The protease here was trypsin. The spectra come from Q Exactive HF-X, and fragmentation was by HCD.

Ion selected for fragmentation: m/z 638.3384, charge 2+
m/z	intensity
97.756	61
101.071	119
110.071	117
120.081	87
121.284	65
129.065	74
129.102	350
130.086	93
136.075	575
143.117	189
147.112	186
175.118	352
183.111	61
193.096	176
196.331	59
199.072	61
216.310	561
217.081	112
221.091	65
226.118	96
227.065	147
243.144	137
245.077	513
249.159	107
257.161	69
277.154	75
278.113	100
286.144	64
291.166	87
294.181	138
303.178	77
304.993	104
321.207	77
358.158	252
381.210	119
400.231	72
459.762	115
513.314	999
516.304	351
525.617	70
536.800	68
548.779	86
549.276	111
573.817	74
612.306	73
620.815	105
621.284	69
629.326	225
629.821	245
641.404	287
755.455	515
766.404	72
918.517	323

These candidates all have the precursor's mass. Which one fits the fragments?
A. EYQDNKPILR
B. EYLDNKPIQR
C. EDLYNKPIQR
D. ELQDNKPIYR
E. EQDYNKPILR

Choice C (EDLYNKPIQR). Number of matched b and y ions: 2 for A, 7 for B, 12 for C, 2 for D and 2 for E.

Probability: 0.99
Assigned peaks: 101.071 -> imm. Q, 136.075 -> imm. Y, 175.118 -> y1, 217.081 -> a2, 227.065 -> b2-H2O, 243.144 -> int. NK, 245.077 -> b2, 249.159 -> int. LY-CO, 277.154 -> int. LY, 278.113 -> int. YN, 303.178 -> y2, 321.207 -> y5++, 358.158 -> b3, 459.762 -> y7++, 513.314 -> y4, 516.304 -> y8++, 573.817 -> y9++, 629.821 -> parent-NH3++, 641.404 -> y5, 755.455 -> y6, 918.517 -> y7